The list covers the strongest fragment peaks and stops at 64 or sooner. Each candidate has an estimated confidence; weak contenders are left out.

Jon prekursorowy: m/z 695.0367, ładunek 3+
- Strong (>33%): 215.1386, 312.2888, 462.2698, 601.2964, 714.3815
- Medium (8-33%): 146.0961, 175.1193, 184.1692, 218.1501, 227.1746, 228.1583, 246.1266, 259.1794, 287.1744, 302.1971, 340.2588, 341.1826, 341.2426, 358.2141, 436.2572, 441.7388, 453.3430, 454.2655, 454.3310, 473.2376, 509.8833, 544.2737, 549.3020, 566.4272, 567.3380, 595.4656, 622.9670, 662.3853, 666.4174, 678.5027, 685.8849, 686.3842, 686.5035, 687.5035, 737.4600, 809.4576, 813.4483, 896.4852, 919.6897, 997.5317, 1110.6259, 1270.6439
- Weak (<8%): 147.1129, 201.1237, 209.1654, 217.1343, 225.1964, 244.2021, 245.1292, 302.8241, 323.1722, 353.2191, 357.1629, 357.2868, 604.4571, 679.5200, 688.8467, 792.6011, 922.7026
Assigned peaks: 147.1129 -> y1, 218.1501 -> y2, 462.2698 -> y4, 549.3020 -> y5, 662.3853 -> y6, 809.4576 -> y7, 896.4852 -> y8, 997.5317 -> y9, 1110.6259 -> y10, 1270.6439 -> y11, 287.1744 -> b2, 358.2141 -> b3, 473.2376 -> b4, 544.2737 -> b5, 601.2964 -> b6, 714.3815 -> b7, 813.4483 -> b8, 201.1237 -> y2-NH3, 259.1794 -> a2, 686.3842 -> a7, 215.1386 -> internal IT, 217.1343 -> internal PF-CO, 245.1292 -> internal PF
Proposed sequence: (+26)-LFADAGLVC(cam)ITSFISPFAK (prob. 0.90)
Modifications: an acetaldehyde adduct on the N-terminus and carbamidomethylation on C9 | Theoretical neutral mass: 2082.0860 Da | Error: +1.1 ppm | Explained intensity: 49% | Backbone bonds with an ion: 16 of 18 | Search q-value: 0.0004 | Observed mass: 2082.088 Da | Stretches of unproven order: L1-F2, P16-F17

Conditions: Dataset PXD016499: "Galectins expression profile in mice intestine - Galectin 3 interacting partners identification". Sampled organism(s): Mus musculus. The sample: strain: C57BL/6; material: jejunum enterocytes. Protease used: trypsin. Fragmentation by HCD.